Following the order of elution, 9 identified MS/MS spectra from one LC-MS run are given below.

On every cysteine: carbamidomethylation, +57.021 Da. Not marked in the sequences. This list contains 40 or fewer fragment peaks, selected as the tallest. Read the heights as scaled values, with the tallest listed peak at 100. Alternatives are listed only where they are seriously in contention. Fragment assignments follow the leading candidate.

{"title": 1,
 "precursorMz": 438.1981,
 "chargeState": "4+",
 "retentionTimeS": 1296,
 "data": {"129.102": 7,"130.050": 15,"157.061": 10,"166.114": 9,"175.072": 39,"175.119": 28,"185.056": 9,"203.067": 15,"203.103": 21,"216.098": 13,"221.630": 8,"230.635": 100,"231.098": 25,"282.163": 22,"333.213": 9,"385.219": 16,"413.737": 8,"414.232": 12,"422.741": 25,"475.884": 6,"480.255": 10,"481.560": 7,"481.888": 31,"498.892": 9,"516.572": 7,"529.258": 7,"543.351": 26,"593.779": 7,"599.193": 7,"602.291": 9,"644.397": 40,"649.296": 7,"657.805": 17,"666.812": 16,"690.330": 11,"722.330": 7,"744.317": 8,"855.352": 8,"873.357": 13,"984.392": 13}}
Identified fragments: y2++ (166.114), a2 (175.072), y1 (175.119), b2-H2O (185.056), b2 (203.067), internal SQ (216.098), y3-H2O++ (221.630), y3++ (230.635), y6+++ (282.163), internal DIR (385.219), y6-H2O++ (413.737), y6-NH3++ (414.232), y6++ (422.741), y7++ (480.255), y12+++ (516.572), y8-NH3++ (529.258), y9-NH3++ (593.779), y9++ (602.291), y10-H2O++ (657.805), y10++ (666.812), y11-NH3++ (722.330)
Call: DSSQEEDDIRDERR, probability 99%
PTMs: none | Share of listed intensity explained: 58% | Bond coverage: 8 of 13 | Measured neutral mass: 1748.763 Da

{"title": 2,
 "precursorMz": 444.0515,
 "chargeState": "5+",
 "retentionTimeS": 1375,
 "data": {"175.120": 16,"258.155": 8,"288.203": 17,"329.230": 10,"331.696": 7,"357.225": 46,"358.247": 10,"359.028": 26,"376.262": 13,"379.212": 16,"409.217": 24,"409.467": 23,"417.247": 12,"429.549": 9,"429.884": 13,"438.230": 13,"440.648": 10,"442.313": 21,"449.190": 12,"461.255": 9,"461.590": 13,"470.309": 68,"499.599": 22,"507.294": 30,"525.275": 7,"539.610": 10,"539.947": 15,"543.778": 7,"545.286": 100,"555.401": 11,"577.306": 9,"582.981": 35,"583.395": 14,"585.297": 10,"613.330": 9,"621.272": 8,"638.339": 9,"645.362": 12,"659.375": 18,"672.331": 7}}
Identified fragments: y1 (175.120), b2 (258.155), a3 (329.230), y5++ (331.696), b3 (357.225), y10+++ (409.217), p-NH3^5 (440.648), a4 (442.313), y11+++ (461.255), y11+++ 13C (461.590), b4 (470.309), y12+++ (499.599), y8++ (507.294), y13+++ (545.286), a5 (555.401), y14+++ (582.981), b5 (583.395), y10++ (613.330), y5-NH3 (645.362)
Call: RTVIIHDRPDITHPRHPR, probability 99%
PTMs: none | Share of listed intensity explained: 64% | Bond coverage: 10 of 17 | Measured neutral mass: 2215.221 Da

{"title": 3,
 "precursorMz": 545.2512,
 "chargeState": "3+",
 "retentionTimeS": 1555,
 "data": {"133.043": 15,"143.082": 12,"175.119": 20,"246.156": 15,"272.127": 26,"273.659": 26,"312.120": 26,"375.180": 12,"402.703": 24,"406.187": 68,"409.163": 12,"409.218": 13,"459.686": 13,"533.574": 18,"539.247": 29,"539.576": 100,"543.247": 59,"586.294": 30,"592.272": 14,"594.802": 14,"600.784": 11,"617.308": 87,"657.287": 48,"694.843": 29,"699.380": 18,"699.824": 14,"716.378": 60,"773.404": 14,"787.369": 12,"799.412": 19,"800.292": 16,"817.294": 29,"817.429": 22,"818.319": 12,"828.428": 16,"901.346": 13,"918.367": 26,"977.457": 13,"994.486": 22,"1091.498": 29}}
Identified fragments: immonium C(cam) (133.043), y1 (175.119), y2 (246.156), y4++ (272.127), b3 (375.180), y3 (406.187), y6++ (409.163), b7++ (409.218), y7++ (459.686), p-H2O+++ (539.247), p-NH3+++ (539.576), y4 (543.247), b5 (617.308), y5 (657.287), y11-NH3++ (699.824), b6 (716.378), b7-H2O (799.412), y6-NH3 (800.292), b7 (817.429), y7-NH3 (901.346), y7 (918.367), b8 (977.457), b9 (1091.498)
Call: SMRIEVTCNHCAR, probability 99%
PTMs: only the fixed ones | Share of listed intensity explained: 69% | Bond coverage: 9 of 12 | Measured neutral mass: 1632.732 Da

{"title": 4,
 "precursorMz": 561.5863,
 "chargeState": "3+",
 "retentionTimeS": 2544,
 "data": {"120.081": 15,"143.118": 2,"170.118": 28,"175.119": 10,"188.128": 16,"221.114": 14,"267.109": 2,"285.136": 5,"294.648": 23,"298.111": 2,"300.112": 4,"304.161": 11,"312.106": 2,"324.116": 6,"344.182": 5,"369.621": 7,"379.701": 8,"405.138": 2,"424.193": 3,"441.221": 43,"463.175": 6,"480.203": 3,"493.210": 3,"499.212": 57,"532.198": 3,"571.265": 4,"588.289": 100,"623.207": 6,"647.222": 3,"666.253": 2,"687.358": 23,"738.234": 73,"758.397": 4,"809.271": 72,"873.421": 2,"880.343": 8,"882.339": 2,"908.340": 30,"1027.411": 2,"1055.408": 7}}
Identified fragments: immonium F (120.081), a1 (143.118), y1 (175.119), y3++ (221.114), internal HE (267.109), internal FH (285.136), y4++ (294.648), y2 (304.161), y5++ (344.182), y6++ (379.701), y3-NH3 (424.193), y3 (441.221), internal CRY (480.203), y4-NH3 (571.265), y4 (588.289), y5 (687.358), y6 (758.397), y7 (873.421), b6-NH3 (908.340)
Call: [Acetyl]-KCRYCDAVFHER, probability 90%
PTMs: acetylation on the N-terminus | Share of listed intensity explained: 50% | Bond coverage: 7 of 11 | Measured neutral mass: 1681.737 Da

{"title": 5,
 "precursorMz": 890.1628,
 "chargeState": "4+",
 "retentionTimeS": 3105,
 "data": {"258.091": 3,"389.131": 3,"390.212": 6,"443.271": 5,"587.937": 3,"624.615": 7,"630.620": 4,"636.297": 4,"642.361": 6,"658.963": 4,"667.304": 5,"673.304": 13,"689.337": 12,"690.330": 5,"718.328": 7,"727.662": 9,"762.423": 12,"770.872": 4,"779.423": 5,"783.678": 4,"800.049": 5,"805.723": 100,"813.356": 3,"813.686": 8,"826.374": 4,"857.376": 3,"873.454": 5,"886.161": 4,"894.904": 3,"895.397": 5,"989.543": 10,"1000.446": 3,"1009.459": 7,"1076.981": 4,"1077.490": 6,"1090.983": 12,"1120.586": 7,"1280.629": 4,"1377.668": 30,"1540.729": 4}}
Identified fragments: internal PC (258.091), internal PCM (389.131), b7++ (390.212), b16+++ (630.620), y16+++ (636.297), b6 (642.361), b17+++ (673.304), y12++ (689.337), b12++ (718.328), b18+++ (727.662), y7 (762.423), y13++ (770.872), b7 (779.423), b20+++ (813.356), b20+++ 13C (813.686), b14++ (826.374), y8-NH3 (873.454), b15++ (894.904), y9 (989.543), b17-H2O++ (1000.446), b17++ (1009.459), b18++ (1090.983), y10 (1120.586), y11 (1280.629), y12 (1377.668), y13 (1540.729)
Call: TRAEALHMCVEHSEHTQYPCMVQGCLSVVK, probability 90%
PTMs: only the fixed ones | Share of listed intensity explained: 54% | Bond coverage: 12 of 29 | Measured neutral mass: 3556.622 Da

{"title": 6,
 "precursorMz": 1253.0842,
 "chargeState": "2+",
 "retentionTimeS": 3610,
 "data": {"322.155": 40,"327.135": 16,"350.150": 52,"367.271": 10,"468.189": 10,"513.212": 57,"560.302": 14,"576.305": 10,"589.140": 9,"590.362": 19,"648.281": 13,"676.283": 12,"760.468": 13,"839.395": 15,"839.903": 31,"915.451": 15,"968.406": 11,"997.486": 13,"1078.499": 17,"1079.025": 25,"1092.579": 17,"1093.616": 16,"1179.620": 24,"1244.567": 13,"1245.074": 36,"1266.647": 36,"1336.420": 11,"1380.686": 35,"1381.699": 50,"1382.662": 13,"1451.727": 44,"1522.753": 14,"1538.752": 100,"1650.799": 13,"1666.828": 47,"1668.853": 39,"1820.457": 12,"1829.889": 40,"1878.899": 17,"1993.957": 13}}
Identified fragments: a2 (322.155), internal YY (327.135), b2 (350.150), b3 (513.212), y5 (590.362), a4 (648.281), b4 (676.283), y7 (760.468), y17++ (915.451), y19++ (1078.499), y10 (1092.579), y11 (1179.620), p-NH3++ (1244.567), p-NH3++ 13C (1245.074), y12 (1266.647), y13 (1380.686), y13 13C (1381.699), y14 (1451.727), y15 (1538.752), y16 (1666.828), y17 (1829.889)
Call: WYYYYQSANSSSMNGLSSLRK, probability 99%
PTMs: none | Share of listed intensity explained: 70% | Bond coverage: 12 of 20 | Measured neutral mass: 2504.154 Da

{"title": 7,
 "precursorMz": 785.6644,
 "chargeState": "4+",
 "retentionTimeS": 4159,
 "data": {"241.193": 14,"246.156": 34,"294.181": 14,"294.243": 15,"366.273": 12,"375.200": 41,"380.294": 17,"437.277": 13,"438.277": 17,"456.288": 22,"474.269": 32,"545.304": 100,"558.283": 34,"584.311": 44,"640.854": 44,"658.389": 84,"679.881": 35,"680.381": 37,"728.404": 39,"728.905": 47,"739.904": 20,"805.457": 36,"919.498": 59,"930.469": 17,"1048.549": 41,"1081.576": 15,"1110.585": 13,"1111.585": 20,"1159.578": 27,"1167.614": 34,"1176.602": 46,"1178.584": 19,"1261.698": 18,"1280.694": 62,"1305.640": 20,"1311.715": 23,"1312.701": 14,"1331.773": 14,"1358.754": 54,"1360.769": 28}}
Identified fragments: y2 (246.156), y3 (375.200), y4 (474.269), y5 (545.304), b10++ (584.311), b11++ (640.854), y6 (658.389), b12-H2O++ (680.381), b13++ (739.904), y7 (805.457), y8 (919.498), y9 (1048.549), y10-NH3 (1159.578), b10 (1167.614), y10 (1176.602), b11 (1280.694), y11 (1305.640)
Call: KAPLHNLTYELPTLNQEQENFLAVEAR isolated at M+1, probability 90%
PTMs: none | Share of listed intensity explained: 60% | Bond coverage: 13 of 26 | Measured neutral mass: 3138.628 Da (M+1 peak)

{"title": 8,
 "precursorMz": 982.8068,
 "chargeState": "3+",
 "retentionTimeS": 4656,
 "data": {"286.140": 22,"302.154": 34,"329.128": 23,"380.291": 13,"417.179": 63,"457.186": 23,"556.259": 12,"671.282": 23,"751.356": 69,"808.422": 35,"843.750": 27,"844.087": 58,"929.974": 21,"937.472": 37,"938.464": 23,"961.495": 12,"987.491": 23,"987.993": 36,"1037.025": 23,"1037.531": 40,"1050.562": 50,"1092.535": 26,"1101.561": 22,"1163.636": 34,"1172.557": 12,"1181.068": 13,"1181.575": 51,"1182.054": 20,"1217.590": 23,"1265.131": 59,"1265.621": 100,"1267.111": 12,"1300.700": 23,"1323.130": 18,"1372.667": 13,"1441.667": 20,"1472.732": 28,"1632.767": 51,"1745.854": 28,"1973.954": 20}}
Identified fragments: internal GLD (286.140), b3 (302.154), internal PAC (329.128), b4 (417.179), internal PACQ (457.186), internal PACQVD (671.282), y6 (808.422), y15++ (929.974), y7 (937.472), y16++ (987.491), y16++ 13C (987.993), y17++ (1037.025), y17++ 13C (1037.531), y8 (1050.562), y18-NH3++ (1092.535), y9 (1163.636), y19-NH3++ (1172.557), y19++ (1181.068), y19++ 13C (1181.575), y21++ (1265.131), y10 (1300.700), y12 (1472.732), y13 (1632.767), y14 (1745.854), y16 (1973.954)
Call: MGLDPACQVDIICGDHLLEQYQTLR isolated at M+1, probability 90%
PTMs: only the fixed ones | Share of listed intensity explained: 64% | Bond coverage: 14 of 24 | Measured neutral mass: 2945.399 Da (M+1 peak)

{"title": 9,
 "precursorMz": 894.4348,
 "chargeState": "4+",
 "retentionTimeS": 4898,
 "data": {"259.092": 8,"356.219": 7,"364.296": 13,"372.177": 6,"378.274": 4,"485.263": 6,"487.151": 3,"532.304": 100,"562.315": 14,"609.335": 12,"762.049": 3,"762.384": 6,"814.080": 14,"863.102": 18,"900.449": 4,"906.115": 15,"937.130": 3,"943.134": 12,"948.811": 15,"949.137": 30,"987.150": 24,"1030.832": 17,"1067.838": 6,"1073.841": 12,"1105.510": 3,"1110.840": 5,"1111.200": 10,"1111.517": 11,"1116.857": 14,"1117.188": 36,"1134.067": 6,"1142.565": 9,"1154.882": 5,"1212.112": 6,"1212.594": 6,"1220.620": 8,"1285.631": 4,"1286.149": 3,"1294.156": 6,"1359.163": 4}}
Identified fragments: internal EE (259.092), b3 (356.219), internal LEE (372.177), b4 (485.263), y5 (609.335), y19+++ (762.049), y19+++ 13C (762.384), y21+++ (814.080), y22+++ (863.102), y23+++ (906.115), y24+++ (948.811), y24+++ 13C (949.137), y25+++ (987.150), y26+++ (1030.832), y27+++ (1073.841), y28+++ (1116.857), y28+++ 13C (1117.188), y19-NH3++ (1134.067), y19++ (1142.565), y21-NH3++ (1212.112), y21++ (1220.620), y22-NH3++ (1285.631), y22++ (1294.156)
Call: LLEEMDQEFGVSTLVEEEFGQRRQDLYSAR, probability 90%
PTMs: none | Share of listed intensity explained: 58% | Bond coverage: 10 of 29 | Measured neutral mass: 3573.710 Da

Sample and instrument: This one is from Homo sapiens. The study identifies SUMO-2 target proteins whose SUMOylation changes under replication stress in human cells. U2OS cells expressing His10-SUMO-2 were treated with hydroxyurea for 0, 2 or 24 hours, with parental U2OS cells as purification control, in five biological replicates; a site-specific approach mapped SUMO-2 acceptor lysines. Sample details: strain: U2OS; treatment: hydroxyurea; time: 2 h; extract: His10-SUMO-2 conjugate purification (denaturing). Peptides were produced with trypsin as the protease. Fragmentation by HCD.